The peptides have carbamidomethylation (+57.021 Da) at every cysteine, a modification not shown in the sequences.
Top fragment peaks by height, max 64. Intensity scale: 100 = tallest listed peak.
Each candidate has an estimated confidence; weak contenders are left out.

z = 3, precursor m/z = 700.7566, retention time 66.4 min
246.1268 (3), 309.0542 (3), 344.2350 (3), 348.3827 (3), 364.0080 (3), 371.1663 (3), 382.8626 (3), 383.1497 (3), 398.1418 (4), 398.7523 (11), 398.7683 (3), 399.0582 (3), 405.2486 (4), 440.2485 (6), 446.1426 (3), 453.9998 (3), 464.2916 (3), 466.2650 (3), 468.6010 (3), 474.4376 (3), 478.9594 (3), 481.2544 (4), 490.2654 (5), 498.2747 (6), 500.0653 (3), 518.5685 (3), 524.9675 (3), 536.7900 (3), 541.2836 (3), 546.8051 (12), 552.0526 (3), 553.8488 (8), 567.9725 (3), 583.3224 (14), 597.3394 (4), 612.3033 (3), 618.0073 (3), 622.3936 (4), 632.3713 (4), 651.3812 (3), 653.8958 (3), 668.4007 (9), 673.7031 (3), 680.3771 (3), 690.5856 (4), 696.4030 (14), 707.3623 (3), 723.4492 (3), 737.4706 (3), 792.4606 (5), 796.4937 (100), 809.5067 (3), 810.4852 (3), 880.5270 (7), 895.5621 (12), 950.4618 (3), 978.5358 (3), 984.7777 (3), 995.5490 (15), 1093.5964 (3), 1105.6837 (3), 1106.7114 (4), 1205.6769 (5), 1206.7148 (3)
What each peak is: y(7) 796.4937; y(7)²⁺ 398.7523; y(8) 895.5621; y(10) 1105.6837; b(5) 583.3224; b(6) 696.4030; b(8) 880.5270; b(9) 995.5490; b(11) 1205.6769; b(7)-NH3 792.4606; b(9)-NH3 978.5358; internal-NQQ 371.1663; internal-PQLT 440.2485
Best hit: LVNQQLLADPLVPPQLTIK
Certainty: 90%
Mods: none; Elemental formula: C97H166N24O27; Theoretical neutral mass: 2099.2354 Da; Mass error: +6.0 ppm; Bond coverage: 6 of 18; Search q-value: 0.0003; Observed mass: 2099.248 Da; Order taken from the database: L1-Q5, L7-A8, P10-L11, P13-K19

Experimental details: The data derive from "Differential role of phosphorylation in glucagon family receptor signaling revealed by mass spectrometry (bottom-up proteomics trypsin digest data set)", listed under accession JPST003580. Sample source (organism): Homo sapiens. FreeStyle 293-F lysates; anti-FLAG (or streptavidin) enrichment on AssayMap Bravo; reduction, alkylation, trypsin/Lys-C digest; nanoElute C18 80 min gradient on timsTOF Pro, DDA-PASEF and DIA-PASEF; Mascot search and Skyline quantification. Sample conditions: strain: FreeStyle 293-F; material: cells; treatment: vehicle (DMSO); time: 10 min. The proteins had been digested by trypsin.